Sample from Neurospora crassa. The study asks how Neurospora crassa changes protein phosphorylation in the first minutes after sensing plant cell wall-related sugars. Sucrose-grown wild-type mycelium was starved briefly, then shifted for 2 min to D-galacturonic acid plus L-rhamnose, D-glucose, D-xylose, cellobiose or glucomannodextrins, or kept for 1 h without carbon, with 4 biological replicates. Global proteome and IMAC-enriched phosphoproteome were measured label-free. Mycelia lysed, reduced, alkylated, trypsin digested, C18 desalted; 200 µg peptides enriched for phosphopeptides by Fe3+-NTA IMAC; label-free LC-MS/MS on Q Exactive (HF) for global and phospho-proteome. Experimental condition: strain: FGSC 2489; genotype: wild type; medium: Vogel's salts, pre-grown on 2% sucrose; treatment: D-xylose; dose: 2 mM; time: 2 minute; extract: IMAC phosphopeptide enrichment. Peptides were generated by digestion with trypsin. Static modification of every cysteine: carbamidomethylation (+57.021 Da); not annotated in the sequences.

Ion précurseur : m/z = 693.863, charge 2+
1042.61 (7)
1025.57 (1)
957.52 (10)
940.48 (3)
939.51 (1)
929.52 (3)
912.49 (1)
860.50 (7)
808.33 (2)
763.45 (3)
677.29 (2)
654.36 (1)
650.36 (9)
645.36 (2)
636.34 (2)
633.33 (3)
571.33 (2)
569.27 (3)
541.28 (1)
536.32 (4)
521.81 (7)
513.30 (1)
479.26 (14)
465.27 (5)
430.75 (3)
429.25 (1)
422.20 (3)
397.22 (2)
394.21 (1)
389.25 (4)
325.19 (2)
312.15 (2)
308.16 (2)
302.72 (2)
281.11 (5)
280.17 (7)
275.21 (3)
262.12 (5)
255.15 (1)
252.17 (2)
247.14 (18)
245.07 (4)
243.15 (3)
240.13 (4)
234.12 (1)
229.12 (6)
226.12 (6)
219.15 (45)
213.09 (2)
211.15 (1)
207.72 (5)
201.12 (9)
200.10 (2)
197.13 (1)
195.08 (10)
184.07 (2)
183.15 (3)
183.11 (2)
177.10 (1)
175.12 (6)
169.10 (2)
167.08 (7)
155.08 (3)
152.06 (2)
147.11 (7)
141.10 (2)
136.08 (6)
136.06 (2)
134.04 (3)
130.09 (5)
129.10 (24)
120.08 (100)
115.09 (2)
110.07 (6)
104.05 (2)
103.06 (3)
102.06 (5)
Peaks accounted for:
* 147.11 = y1+ +K
* 275.21 = y2+ +K
* 389.25 = y3+ +N
* 536.32 = y4+ +F
* 650.36 = y5+ +N
* 763.45 = y6+ +I
* 860.50 = y7+ +P
* 430.75 = y7++
* 247.14 = b2+ +FV
* 129.10 = y1-H2O+
* 130.09 = y1-NH3+
* 633.33 = y5-NH3+
* 929.52 = y8-H3PO4+
* 465.27 = y8-H3PO4++
* 1042.61 = y9-H3PO4+
* 521.81 = y9-H3PO4++
* 571.33 = y10-H3PO4++
* 429.25 = b4-H3PO4+
* 219.15 = a2+
* 183.15 = internal PI-CO
* 211.15 = internal PI
* 234.12 = internal NF-CO
* 243.15 = internal NK
* 262.12 = internal NF
* 325.19 = internal PIN
* 120.08 = imm. F
Candidates:
1) FVIS(ph)PINFNKK 99%
PTMs: phosphorylation on S4
Calculated mass: 1385.7108 Da
Share of listed intensity explained: 61%
Backbone bonds with an ion: 8 of 10
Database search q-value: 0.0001
Source protein: Uncharacterized protein (NCU07445, Q7SF09)
Organism: Neurospora crassa
Precursor neutral mass: 1385.711 Da